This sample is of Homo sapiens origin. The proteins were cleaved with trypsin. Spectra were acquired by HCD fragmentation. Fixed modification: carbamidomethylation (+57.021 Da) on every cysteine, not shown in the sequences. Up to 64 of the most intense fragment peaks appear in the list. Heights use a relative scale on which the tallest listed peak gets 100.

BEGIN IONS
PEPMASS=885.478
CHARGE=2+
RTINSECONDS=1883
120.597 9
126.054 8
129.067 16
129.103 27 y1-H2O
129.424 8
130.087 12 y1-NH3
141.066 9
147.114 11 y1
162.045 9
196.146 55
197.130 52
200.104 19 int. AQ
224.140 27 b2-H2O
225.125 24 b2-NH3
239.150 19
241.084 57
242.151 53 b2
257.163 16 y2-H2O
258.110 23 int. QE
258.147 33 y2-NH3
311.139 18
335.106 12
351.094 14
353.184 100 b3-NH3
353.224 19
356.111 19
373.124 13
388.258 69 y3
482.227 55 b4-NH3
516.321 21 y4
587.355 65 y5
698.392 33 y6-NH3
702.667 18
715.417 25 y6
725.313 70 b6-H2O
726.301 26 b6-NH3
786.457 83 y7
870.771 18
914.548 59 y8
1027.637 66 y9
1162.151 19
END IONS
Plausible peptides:
- QLQEEDLKAQAQLQK (firm)
Mods: none
Formula: C75H128N22O27
Monoisotopic mass: 1768.9319 Da
Bond coverage: 9 of 14
Protein: Coiled-coil domain-containing protein 50 (CCDC50, Q8IVM0)
Organism: Homo sapiens
Residues the ladder does not order: Q1-L2, Q3-D6, L13-Q14